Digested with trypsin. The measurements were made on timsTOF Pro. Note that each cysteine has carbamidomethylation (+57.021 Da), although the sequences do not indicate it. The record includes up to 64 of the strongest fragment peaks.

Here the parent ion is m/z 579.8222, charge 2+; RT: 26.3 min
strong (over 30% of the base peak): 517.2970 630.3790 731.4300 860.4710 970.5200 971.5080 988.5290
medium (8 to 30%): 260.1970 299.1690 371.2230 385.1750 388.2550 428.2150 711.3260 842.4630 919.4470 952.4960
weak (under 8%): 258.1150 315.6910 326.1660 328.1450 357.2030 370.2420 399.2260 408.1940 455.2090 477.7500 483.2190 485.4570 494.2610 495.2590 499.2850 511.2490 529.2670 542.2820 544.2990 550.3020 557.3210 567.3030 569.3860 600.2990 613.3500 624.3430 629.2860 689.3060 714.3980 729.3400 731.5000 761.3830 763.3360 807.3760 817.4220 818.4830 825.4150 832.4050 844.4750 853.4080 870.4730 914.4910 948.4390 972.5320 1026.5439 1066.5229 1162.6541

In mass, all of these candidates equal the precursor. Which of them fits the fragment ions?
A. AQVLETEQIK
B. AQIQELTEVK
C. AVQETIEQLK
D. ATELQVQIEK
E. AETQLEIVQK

Choose C, AVQETIEQLK. Match counts for b and y ions: 6 for A, 1 for B, 12 for C, 2 for D and 1 for E.

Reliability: near certain, 99%
Fragment matches: 260.1970 y_2 | 388.2550 y_3 | 517.2970 y_4 | 630.3790 y_5 | 315.6910 y_5²⁺ | 731.4300 y_6 | 860.4710 y_7 | 988.5290 y_8 | 544.2990 y_9²⁺ | 299.1690 b_3 | 428.2150 b_4 | 529.2670 b_5 | 370.2420 y_3-H2O | 371.2230 y_3-NH3 | 499.2850 y_4-H2O | 613.3500 y_5-NH3 | 714.3980 y_6-NH3 | 842.4630 y_7-H2O | 970.5200 y_8-H2O | 971.5080 y_8-NH3 | 511.2490 b_5-H2O | 624.3430 b_6-H2O